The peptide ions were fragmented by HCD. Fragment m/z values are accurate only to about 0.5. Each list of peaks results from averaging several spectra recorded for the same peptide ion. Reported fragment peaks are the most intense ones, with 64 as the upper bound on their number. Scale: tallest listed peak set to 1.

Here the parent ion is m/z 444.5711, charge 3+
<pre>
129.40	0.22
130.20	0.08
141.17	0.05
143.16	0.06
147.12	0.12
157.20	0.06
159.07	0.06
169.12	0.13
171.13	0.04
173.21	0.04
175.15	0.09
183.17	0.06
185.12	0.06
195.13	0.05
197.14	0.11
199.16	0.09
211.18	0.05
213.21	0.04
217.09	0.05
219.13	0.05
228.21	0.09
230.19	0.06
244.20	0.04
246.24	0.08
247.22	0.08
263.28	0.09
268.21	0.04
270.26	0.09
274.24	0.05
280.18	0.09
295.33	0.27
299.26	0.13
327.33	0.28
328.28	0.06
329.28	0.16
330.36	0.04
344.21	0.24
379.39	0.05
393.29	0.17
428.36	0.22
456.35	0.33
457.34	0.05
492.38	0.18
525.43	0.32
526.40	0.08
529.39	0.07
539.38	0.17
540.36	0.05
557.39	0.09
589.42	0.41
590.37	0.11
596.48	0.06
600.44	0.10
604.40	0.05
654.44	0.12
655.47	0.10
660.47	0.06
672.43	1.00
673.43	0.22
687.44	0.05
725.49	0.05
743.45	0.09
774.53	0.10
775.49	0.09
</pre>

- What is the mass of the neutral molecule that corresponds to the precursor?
  It is 1330.691 Da, since (m/z − 1.00728) × 3 gives that value.

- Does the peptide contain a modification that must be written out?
  Yes (oxidation on M10).

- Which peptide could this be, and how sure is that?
  1. RAVETDAPVM(ox)VK 99%

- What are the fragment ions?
  147.12 [y1+], 211.18 [b2-NH3+], 228.21 [b2+], 246.24 [y2+], 295.33 [y5++], 299.26 [a3+], 327.33 [b3+], 393.29 [y3+], 428.36 [a4+], 456.35 [b4+], 457.34 [b4+ isotope], 492.38 [y4+], 529.39 [a5+], 539.38 [b5-H2O+], 557.39 [b5+], 589.42 [y5+], 590.37 [y5+ isotope], 654.44 [b6-H2O+], 660.47 [y6+], 672.43 [b6+], 673.43 [b6+ isotope], 725.49 [b7-H2O+], 743.45 [b7+]

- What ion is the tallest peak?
  m/z 672.43 is b6+: the first 6 residues (RAVETD), charge 1+.

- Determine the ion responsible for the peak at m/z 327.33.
  The peak at m/z 327.33 is the ion b3+, which here means the first 3 residues (RAV), charge 1+.